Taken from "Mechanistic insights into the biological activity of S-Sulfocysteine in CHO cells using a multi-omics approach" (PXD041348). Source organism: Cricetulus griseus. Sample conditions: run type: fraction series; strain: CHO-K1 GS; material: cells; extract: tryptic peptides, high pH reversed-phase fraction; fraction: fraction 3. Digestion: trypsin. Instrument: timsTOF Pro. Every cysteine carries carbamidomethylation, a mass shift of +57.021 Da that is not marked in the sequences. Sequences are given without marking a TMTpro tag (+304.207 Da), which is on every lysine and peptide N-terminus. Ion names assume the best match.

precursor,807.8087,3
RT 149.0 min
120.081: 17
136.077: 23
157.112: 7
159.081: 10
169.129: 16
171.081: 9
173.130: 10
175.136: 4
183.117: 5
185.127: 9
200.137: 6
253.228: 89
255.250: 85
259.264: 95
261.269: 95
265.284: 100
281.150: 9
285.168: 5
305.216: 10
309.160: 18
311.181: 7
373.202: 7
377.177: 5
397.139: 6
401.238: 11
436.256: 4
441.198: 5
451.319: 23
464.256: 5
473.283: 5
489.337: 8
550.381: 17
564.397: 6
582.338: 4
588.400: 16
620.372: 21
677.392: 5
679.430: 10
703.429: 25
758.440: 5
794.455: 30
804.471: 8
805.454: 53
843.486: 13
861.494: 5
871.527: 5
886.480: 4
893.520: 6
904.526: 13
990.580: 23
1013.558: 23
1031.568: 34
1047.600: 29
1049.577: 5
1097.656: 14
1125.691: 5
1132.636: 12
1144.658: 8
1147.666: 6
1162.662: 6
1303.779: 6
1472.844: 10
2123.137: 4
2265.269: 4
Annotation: y1 at 451.319, y2 at 550.381, y3 at 679.430, y4 at 794.455, y5 at 893.520, y6 at 990.580, y7 at 1047.600, b2 at 489.337, b3 at 588.400, b4 at 703.429, b5 at 804.471, b6 at 861.494, b8 at 1049.577, b9 at 1162.662, b6-H2O at 843.486, b8-H2O at 1031.568, b9-H2O at 1144.658, int(PVDE) at 441.198, intact tag at 305.216
Sequence: AIVDTGTSLLVGPVDEVK
Conf.: secure, 99%
Modifications: only the fixed ones
Elemental formula: C96[13C]14H187N21[15N]4O34
Theoretical neutral mass: 2420.4023 Da
Error: +0.8 ppm
Bond coverage: 14 of 17
From protein: Cathepsin D (Ctsd, G3I4W7)
Termini: one end was not made by the enzyme
Order not shown by the fragments: A1-I2, T7-S8, L10-V11